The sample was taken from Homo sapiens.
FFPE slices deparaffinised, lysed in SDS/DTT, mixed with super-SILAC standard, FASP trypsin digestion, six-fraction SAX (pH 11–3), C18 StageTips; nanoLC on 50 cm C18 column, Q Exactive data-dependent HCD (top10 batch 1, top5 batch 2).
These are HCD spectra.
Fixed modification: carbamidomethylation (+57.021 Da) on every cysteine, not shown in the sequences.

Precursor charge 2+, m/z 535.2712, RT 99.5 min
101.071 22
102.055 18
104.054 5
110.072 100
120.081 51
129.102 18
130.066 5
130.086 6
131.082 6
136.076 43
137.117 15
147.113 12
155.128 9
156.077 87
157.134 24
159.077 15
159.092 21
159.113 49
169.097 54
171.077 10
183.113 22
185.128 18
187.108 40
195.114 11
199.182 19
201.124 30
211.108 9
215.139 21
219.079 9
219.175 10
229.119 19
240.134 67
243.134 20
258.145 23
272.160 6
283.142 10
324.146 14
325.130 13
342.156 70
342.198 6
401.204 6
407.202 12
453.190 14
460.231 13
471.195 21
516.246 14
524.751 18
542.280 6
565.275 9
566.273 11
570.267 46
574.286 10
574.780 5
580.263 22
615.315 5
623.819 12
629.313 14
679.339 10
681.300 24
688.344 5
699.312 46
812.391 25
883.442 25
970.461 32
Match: VSALEVEWH
Match confidence: secure
Molecular formula: C49H72N12O15
Error: +3.6 ppm
Bond coverage: 8 of 8
Species: Homo sapiens
Neutral mass: 1068.528 Da
Order not fixed by the main ion series: none
Labelled peaks: 102.055 = imm. E, 110.072 = imm. H, 131.082 = int SA-CO, 156.077 = y1+, 157.134 = int AL-CO, 159.077 = int SA, 159.092 = imm. W, 159.113 = a2+, 169.097 = b2-H2O+, 185.128 = int AL, 187.108 = b2+, 201.124 = int EV-CO, 211.108 = int EV-H2O, 215.139 = int LE-CO, 229.119 = int EV, 240.134 = b3-H2O+, 243.134 = int LE, 258.145 = b3+, 272.160 = int SAL, 324.146 = y2-H2O+, 342.156 = y2+, 401.204 = int SALE, 453.190 = y3-H2O+, 471.195 = y3+, 570.267 = y4+, 681.300 = y5-H2O+, 699.312 = y5+, 812.391 = y6+, 883.442 = y7+, 970.461 = y8+